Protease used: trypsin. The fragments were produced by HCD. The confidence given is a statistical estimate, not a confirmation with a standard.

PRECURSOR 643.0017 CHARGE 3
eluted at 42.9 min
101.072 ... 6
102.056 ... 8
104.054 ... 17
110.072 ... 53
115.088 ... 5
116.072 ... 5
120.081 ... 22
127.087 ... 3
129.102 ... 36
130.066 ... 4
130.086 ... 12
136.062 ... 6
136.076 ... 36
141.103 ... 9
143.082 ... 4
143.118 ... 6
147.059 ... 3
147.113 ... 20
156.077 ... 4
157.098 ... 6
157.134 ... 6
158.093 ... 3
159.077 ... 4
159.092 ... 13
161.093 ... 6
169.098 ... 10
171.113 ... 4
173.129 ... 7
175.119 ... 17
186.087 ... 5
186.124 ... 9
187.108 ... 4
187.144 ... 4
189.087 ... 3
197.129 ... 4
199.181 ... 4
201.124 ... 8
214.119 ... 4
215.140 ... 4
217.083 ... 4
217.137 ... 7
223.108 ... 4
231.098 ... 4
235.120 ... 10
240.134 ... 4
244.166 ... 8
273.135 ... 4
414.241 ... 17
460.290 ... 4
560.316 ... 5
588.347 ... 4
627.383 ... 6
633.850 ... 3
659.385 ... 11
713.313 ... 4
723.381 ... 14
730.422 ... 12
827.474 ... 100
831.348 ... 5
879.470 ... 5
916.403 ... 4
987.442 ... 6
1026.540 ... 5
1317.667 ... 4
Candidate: GVDTTDAAANAIPAAQTLAR - 90%
Chemical formula: C80H135N25O30 | Calculated mass: 1925.9807 Da | Share of listed intensity explained: 37% | Measured neutral mass: 1925.983 Da
Explained peaks: imm. Q 101.07 | a(2)+ 129.10 | b(2)+ 157.10 | y(1)-NH3+ 158.09 | y(1)+ 175.12 | int AAA 214.12 | int PAA 240.13 | y(8)++ 414.24 | y(4)+ 460.29 | y(5)+ 588.35 | y(6)+ 659.39 | b(8)-H2O+ 713.31 | y(7)+ 730.42 | y(8)+ 827.47 | b(10)+ 916.40 | b(11)+ 987.44